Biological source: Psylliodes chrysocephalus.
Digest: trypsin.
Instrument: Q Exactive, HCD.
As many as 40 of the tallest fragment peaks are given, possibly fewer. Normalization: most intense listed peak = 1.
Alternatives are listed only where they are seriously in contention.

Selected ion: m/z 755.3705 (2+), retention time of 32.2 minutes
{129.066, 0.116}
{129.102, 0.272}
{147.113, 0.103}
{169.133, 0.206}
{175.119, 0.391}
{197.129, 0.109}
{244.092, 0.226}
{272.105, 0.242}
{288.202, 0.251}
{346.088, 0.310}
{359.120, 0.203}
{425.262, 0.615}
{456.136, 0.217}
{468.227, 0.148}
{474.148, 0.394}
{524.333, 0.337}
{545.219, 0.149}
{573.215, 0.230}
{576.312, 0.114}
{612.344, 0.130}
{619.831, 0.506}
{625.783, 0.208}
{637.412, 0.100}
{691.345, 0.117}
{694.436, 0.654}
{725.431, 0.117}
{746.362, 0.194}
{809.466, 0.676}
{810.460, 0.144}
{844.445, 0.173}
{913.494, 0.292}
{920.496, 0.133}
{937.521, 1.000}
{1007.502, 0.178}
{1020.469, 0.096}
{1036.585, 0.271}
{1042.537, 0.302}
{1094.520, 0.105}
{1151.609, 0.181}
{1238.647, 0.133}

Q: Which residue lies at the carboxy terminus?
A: Arginine, i.e. R.

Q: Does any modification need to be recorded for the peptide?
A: No, none to report.

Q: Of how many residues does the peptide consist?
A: Length: 14 residues.

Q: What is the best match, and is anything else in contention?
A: GADDDVQDGLVHIR
Match confidence: 0.99
Also possible: -

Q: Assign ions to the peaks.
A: 129.07 b_2; 175.12 y_1; 244.09 b_3; 288.20 y_2; 346.09 DDD internal; 359.12 b_4; 425.26 y_3; 456.14 b_5-H2O; 474.15 b_5; 524.33 y_4; 545.22 a_6; 573.22 b_6; 576.31 y_10^2; 637.41 y_5; 691.35 y_12^2; 694.44 y_6; 746.36 parent-H2O^2; 809.47 y_7; 920.50 y_8-NH3; 937.52 y_8; 1036.59 y_9; 1151.61 y_10

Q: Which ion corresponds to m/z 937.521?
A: m/z 937.521 corresponds to y_8, i.e. the last 8 residues (QDGLVHIR), charge 1+.

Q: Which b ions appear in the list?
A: b2, b3, b4, b5 and b6.

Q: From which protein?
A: Eukaryotic translation initiation factor eIF1 (PSYICH_LOCUS6184, A0A9P0CSK4), residues 18 to 31.

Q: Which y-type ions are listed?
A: y1, y2, y3, y4, y5, y6, y7, y8, y9, y10 and y12.